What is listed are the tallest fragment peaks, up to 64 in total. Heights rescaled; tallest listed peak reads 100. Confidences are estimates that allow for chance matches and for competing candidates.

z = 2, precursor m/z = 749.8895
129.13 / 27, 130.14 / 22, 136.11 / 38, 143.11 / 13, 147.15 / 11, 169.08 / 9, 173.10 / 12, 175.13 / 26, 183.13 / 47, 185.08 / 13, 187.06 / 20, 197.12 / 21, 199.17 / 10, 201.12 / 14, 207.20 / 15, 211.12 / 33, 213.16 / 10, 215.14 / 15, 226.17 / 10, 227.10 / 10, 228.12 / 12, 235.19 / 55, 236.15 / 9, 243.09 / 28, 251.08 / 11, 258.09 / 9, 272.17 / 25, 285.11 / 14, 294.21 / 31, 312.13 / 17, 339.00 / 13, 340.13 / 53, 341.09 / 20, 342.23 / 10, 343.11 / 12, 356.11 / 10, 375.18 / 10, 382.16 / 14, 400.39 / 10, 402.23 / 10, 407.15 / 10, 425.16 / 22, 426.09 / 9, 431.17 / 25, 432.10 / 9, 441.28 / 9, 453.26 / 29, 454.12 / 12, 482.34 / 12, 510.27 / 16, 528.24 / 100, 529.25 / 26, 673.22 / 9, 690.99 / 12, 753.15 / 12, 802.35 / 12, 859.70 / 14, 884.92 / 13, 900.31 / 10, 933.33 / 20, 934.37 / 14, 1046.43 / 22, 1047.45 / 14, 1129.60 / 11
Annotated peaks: 147.15: y1, 294.21: y2, 431.17: y3, 528.24: y4, 933.33: y7, 1046.43: y8, 211.12: b2, 340.13: b3, 453.26: b4, 129.13: y1-H2O, 510.27: y4-H2O, 673.22: y5-H2O, 802.35: y6-NH3, 183.13: a2, 312.13: a3, 425.16: a4, 136.11: imm(Y), 432.10: y3 isotope, 529.25: y4 isotope, 934.37: y7 isotope, 1047.45: y8 isotope
ID: [-17.0265]-QVEILNQYPHFK
Confidence: 0.99
Modifications: ammonia loss on the N-terminus
Molecular formula: C71H103N17O19
Monoisotopic mass: 1497.7616 Da
Precursor mass error: +1.9 ppm
Share of listed intensity explained: 48%
Bond coverage: 8 of 11
Protein: Epoxide hydrolase 1 (Ephx1, Q9D379)
Protein positions: 106-117
Protein's organism: Mus musculus
Precursor neutral mass: 1497.764 Da
Residues the ladder does not order: Q1-V2, N6-Y8

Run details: Sample organism: Mus musculus. What were the spectra measured on? Orbitrap Fusion Lumos. MS2 resolution: low (0.5 m/z tolerance).